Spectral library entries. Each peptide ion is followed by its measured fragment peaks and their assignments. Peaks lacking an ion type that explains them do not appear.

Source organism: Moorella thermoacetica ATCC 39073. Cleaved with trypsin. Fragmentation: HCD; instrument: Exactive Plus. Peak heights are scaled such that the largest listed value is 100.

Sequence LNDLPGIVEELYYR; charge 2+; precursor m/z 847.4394
1238.64|100 (y10);
343.16|85 (b3);
136.08|36 (imm Y);
175.12|20 (y1);
971.48|19 (y7);
228.13|17 (b2);
872.41|11 (y6);
619.82|10 (y10++);
1141.59|10 (y9);
155.08|7 (internal-PG);
230.08|7 (internal-ND);
201.12|7 (internal-DL-CO);
326.13|6 (b3-NH3);
185.17|6 (internal-IV-CO);
743.36|6 (y5);
614.33|6 (y4);
1466.74|6 (y12);
183.15|6 (internal-LP-CO);
268.17|6 (internal-LPG);
229.12|5 (internal-DL);
501.24|5 (y3);
325.15|5 (b3-H2O);
211.11|4 (b2-NH3);
1351.71|4 (y11);
200.14|4 (a2);
213.16|4 (internal-IV);
171.11|4 (internal-GI);
211.14|4 (internal-LP);
143.12|4 (internal-GI-CO);
1084.56|4 (y8);
1221.61|3 (y10-NH3);
367.23|3 (internal-PGIV);
158.09|3 (y1-NH3)
Est. probability: 99%

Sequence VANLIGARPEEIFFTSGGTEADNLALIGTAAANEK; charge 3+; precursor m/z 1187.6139
761.37|100 (y8);
874.46|44 (y9);
1058.58|40 (y11);
987.54|33 (y10);
1263.70|27 (b12);
1410.77|24 (b13);
532.27|22 (y5);
1557.83|21 (b14);
461.23|21 (y4);
795.48|19 (b8);
603.31|17 (y6);
390.20|16 (y3);
285.15|15 (b3);
704.35|15 (y7);
1471.77|14 (y15);
1150.62|14 (b11);
1252.63|13 (b24++ isotope);
398.24|13 (b4);
1658.89|12 (b15);
1171.68|12 (y12);
1400.72|11 (y14);
1285.71|10 (y13);
370.24|9 (a4);
1745.92|8 (b16);
743.36|7 (y8-H2O);
1243.62|7 (b24-NH3++);
299.17|6 (internal-ANL);
511.32|6 (b5);
1252.13|6 (b24++);
744.35|6 (y8-NH3);
373.17|6 (y3-NH3);
1021.58|5 (b10);
1802.95|5 (b17);
1640.87|5 (b15-H2O);
258.14|4 (y2-H2O);
1600.82|4 (y16);
1631.89|4 (a15 isotope);
276.15|4 (y2);
1815.90|4 (y19);
1529.85|4 (a14);
412.25|4 (internal-ANLI);
1630.88|4 (a15);
1902.91|4 (y20);
2090.04|3 (b20);
1859.97|3 (b18);
1701.86|3 (y17);
494.30|2 (b5-NH3);
705.88|2 (b13++);
1582.79|2 (y16-H2O);
356.14|2 (internal-PEE);
386.17|2 (internal-AANE)
Est. probability: 99%

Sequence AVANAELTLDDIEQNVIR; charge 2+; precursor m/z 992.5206
1315.68|100 (y11);
1214.64|62 (y10);
1101.55|62 (y9);
1428.76|58 (y12);
175.12|42 (y1);
1557.81|34 (y13);
986.51|33 (y8);
871.50|32 (y7);
758.41|28 (y6);
143.12|22 (a2);
171.11|22 (b2);
186.09|21 (internal-AN);
629.38|19 (y5);
257.12|17 (internal-ANA);
410.20|15 (b5-NH3);
539.25|15 (b6-NH3);
501.31|14 (y4);
427.23|14 (b5);
288.20|13 (y2);
356.19|13 (b4);
242.15|12 (b3);
201.09|12 (internal-AE);
197.13|12 (internal-LT-H2O);
315.13|11 (internal-NAE);
652.33|11 (b7-NH3);
215.14|10 (internal-LT);
185.16|9 (internal-VI-CO);
1539.79|9 (y13-H2O);
213.16|5 (internal-VI);
339.17|5 (b4-NH3);
229.12|5 (internal-LD);
556.27|5 (b6);
386.17|5 (internal-ANAE);
1610.84|5 (y14-H2O);
1410.77|5 (y12-H2O);
158.09|4 (y1-NH3);
1411.74|4 (y12-NH3);
201.12|4 (internal-LD-CO);
387.27|4 (y3);
428.22|4 (internal-NAEL);
243.13|3 (internal-EL);
805.93|3 (y14-H2O++);
1298.65|3 (y11-NH3);
187.14|3 (internal-LT-CO)
Est. probability: 99%